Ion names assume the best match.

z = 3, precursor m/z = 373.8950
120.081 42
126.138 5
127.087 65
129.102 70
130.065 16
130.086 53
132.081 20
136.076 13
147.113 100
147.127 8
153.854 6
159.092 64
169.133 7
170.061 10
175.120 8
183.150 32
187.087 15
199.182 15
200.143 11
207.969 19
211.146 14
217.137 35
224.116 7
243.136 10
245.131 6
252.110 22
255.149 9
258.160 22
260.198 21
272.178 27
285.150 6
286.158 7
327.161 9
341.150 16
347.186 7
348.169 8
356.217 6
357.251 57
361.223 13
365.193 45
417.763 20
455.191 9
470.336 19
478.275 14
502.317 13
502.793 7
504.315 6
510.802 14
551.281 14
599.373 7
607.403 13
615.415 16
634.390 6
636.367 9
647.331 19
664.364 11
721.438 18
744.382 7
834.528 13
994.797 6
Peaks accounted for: 147.113 = y1, 129.102 = y1-18, 159.092 = immonium W, 357.251 = y3, 130.086 = y1-17, 365.193 = internal-LNH, 258.160 = a2, 260.198 = y2, 417.763 = y7^2, 470.336 = y4, 721.438 = y6, 510.802 = y8^2, 478.275 = b8-18^2, 361.223 = y6^2, 834.528 = y7, 607.403 = y5, 286.158 = b2
Best hit: VWLNHLPIK, 99%
Calculated monoisotopic mass: 1118.6600 Da
Intensity explained: 48%
Neutral mass: 1118.663 Da
Residues whose order the peaks leave open: none

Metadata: Proteolysis: trypsin. Which fragmentation method? HCD.